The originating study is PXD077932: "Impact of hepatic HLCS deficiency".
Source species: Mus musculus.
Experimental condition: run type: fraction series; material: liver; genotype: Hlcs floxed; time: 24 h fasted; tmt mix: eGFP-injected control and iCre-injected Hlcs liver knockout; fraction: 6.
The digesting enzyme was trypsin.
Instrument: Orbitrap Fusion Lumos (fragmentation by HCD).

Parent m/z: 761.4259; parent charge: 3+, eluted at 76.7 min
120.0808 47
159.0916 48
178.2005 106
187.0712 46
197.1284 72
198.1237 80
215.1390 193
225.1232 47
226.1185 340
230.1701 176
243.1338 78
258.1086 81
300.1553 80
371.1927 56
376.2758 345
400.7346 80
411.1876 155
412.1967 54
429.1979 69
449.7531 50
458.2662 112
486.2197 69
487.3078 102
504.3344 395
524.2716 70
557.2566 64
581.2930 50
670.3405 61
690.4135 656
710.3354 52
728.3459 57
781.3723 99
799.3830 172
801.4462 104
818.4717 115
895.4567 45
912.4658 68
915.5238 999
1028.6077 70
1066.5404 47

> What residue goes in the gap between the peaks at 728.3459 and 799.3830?
The residue mass of alanine (A) is 71.0371, which matches the gap of 71.0371.

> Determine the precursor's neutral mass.
(m/z − 1.00728) × 3 = 2281.256 Da.

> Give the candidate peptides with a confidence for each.
1) EIADLGEALATAVIPQWQK[TMT6plex] 0.99

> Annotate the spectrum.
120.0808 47 ?
159.0916 48 imm. W
178.2005 106 ?
187.0712 46 int(AD)
197.1284 72 ?
198.1237 80 int(PQ-CO)
215.1390 193 a2
225.1232 47 b2-H2O
226.1185 340 int(PQ)
230.1701 176 tag ion
243.1338 78 b2
258.1086 81 int(GEA)
300.1553 80 int(IAD)
371.1927 56 int(LGEA)
376.2758 345 y1
400.7346 80 ?
411.1876 155 b4-H2O
412.1967 54 int(PQW)
429.1979 69 b4
449.7531 50 y5-NH3(2+)
458.2662 112 y5(2+)
486.2197 69 ?
487.3078 102 y2-NH3
504.3344 395 y2
524.2716 70 b5-H2O
557.2566 64 ?
581.2930 50 b6-H2O
670.3405 61 ?
690.4135 656 y3
710.3354 52 b7-H2O
728.3459 57 b7
781.3723 99 b8-H2O
799.3830 172 b8
801.4462 104 y4-NH3
818.4717 115 y4
895.4567 45 ?
912.4658 68 b9
915.5238 999 y5
1028.6077 70 y6
1066.5404 47 b11-H2O

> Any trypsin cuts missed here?
No missed cleavages.

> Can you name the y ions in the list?
y1, y2, y3, y4, y5 and y6.